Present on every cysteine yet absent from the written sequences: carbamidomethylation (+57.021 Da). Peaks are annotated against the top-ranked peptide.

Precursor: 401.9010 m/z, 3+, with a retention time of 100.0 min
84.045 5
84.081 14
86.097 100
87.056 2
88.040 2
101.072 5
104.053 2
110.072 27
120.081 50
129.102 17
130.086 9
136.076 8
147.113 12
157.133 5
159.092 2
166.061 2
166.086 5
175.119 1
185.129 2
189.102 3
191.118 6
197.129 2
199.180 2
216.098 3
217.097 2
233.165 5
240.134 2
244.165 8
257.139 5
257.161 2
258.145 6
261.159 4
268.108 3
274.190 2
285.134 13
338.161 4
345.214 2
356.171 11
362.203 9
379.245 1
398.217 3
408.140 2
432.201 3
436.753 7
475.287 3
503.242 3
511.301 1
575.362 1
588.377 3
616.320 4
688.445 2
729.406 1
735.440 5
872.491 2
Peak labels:
84.05  imm. Q-NH3
84.08  imm. K-NH3
86.10  imm. L/I
101.07  imm. Q
110.07  imm. H
120.08  imm. F
129.10  y1-H2O
130.09  y1-NH3
147.11  y1
157.13  a2
185.13  b2
216.10  SQ internal
233.17  FL-CO internal
257.14  FH-CO internal
257.16  y2-H2O
258.15  y2-NH3
261.16  FL internal
285.13  FH internal
356.17  AFH internal
362.20  y3
398.22  HFL internal
432.20  FHF internal
436.75  y7 2+
475.29  y4
503.24  AFHF internal
511.30  HFLI internal
616.32  b5
729.41  b6
735.44  y6
872.49  y7
Top hit: IAFHFLISQK (prob. 0.99)
Elemental formula: C59H90N14O13; Monoisotopic mass: 1202.6812 Da; Precursor error: -0.0 ppm; Matched intensity: 83%; Cleavages seen: 7 of 9; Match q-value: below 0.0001; Neutral mass: 1202.681 Da

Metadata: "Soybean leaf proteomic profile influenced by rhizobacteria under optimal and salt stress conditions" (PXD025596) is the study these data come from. Material from Glycine max was analysed. Conditions of this sample: material: leaf; setting: growth chamber, vermiculite; time: 28 days after planting. Peptides were generated by digestion with trypsin. MS/MS acquired on Q Exactive HF.